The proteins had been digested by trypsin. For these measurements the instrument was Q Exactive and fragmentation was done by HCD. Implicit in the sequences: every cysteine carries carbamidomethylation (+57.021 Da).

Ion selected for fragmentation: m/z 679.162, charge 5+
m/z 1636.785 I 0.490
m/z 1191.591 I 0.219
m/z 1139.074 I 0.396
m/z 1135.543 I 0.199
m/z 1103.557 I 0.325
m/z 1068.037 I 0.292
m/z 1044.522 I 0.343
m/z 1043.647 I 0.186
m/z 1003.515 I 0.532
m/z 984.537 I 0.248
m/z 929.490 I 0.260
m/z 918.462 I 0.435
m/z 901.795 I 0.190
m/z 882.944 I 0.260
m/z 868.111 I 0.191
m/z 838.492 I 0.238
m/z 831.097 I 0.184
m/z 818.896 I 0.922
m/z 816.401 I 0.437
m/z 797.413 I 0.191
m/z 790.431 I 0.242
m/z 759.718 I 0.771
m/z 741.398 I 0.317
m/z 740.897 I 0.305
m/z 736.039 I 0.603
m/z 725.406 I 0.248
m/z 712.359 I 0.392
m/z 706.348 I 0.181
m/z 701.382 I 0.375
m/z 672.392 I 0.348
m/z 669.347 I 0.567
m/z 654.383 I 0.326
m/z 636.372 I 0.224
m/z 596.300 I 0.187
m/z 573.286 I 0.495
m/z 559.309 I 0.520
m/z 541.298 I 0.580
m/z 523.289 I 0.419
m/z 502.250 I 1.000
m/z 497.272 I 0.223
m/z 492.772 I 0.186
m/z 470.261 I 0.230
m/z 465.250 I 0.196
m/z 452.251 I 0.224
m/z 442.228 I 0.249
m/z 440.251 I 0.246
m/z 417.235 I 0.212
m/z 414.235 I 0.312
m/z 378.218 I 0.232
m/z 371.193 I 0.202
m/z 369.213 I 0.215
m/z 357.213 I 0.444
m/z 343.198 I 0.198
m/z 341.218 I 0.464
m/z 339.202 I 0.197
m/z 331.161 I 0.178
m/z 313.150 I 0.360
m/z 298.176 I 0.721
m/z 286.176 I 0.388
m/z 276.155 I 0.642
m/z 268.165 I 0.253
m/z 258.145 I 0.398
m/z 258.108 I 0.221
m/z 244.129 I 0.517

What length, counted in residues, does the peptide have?
32 amino acid residues.

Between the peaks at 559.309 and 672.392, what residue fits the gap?
The difference is 113.083, which corresponds to leucine or isoleucine (L/I), residue mass 113.084.

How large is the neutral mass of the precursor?
By the relation M = (m/z − 1.00728) × 5, M is 3390.774 Da.

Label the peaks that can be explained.
276.155 y2 +EK; 502.250 y4 +PE; 573.286 y5 +A; 701.382 y6 +K; 929.490 y8 +ID; 465.250 y8^2; 1044.522 y9 +D; 1191.591 y10 +F; 596.300 y10^2; 1636.785 y14; 818.896 y14^2; 882.944 y15^2 +K; 918.462 y16^2 +A; 1003.515 y18^2 +GL; 669.347 y18^3; 1068.037 y19^2 +E; 712.359 y19^3; 1103.557 y20^2 +A; 736.039 y20^3; 1139.074 y21^2 +A; 759.718 y21^3; 797.413 y22^3 +L; 831.097 y23^3 +T; 417.235 b4; 559.309 b6 +AA; 672.392 b7 +I; 258.145 y2-H2O; 298.176 b3-H2O; 470.261 b5-H2O; 541.298 b6-H2O; 654.383 b7-H2O; 984.537 b10-H2O; 244.129 internal-DK; 258.108 internal-AEG; 268.165 internal-LTA-H2O; 286.176 internal-LTA; 313.150 internal-TQT-H2O; 331.161 internal-TQT; 343.198 internal-ITQ; 357.213 internal-IDK; 371.193 internal-AEGL; 414.235 internal-AITQ

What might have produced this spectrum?
TTLTAAITQTLAAEGLAKPQGYFDIDKAPEEK
Confidence in the match: 99%
Other candidates: none in contention

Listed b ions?
b4, b6 and b7.